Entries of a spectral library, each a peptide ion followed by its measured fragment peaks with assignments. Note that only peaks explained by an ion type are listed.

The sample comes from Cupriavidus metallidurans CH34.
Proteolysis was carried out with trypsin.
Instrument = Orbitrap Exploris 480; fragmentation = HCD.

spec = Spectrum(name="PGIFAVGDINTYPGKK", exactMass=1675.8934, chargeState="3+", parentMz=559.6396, x=[155.08, 171.11, 173.06, 186.12, 191.12, 201.12, 219.11, 228.14, 229.12, 233.17, 240.17, 261.16, 268.17, 272.12, 275.21, 283.18, 286.14, 318.18, 332.23, 387.24, 389.22, 411.27, 415.23, 429.28, 458.28, 486.27, 557.35, 585.34, 592.35, 693.39, 757.39, 789.42, 807.44, 920.53, 984.51, 1035.55, 1075.54, 1092.58, 1191.64], RelativeIntensity=[49, 6, 7, 23, 7, 10, 16, 6, 5, 5, 14, 6, 35, 10, 7, 48, 5, 11, 6, 10, 6, 4, 15, 100, 21, 50, 4, 17, 22, 18, 33, 4, 28, 7, 5, 5, 6, 12, 5], annotation=["b2", "internal-GI", "internal-GD", "internal-GK", "internal-FA-CO", "internal-DI-CO", "internal-FA", "internal-IN", "internal-DI", "internal-IF-CO", "a3", "internal-IF", "b3", "internal-VGD", "y2", "internal-PGK", "internal-GDI", "internal-GIF", "y3", "a4", "internal-GIFA", "y4-H2O", "b4", "y4", "a5", "b5", "a6", "b6", "y5", "y6", "b8", "y7-H2O", "y7", "y8", "b10", "y9", "y10-NH3", "y10", "y11"])
Chance of being right: 0.99

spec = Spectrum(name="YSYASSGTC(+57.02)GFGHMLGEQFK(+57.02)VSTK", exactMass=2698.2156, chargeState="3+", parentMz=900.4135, x=[223.11, 233.09, 251.10, 322.14, 335.19, 396.15, 414.16, 434.26, 619.38, 766.45, 894.50, 941.95, 1020.98, 1064.51, 1080.57, 1099.51, 1108.02, 1143.54, 1193.65, 1225.06, 1324.70, 1461.76, 1518.78], RelativeIntensity=[100, 21, 73, 25, 53, 66, 21, 34, 25, 15, 11, 19, 26, 24, 44, 21, 42, 33, 30, 12, 26, 12, 23], annotation=["a2", "b2-H2O", "b2", "internal-SYA", "y3", "b3-H2O", "b3", "y4", "y5", "y6", "y7", "y16(2+)", "y18(2+)", "y19(2+)", "y9", "y20-NH3(2+)", "y20(2+)", "y21(2+)", "y10", "y22(2+)", "y11", "y12", "y13"])
Chance of being right: 0.90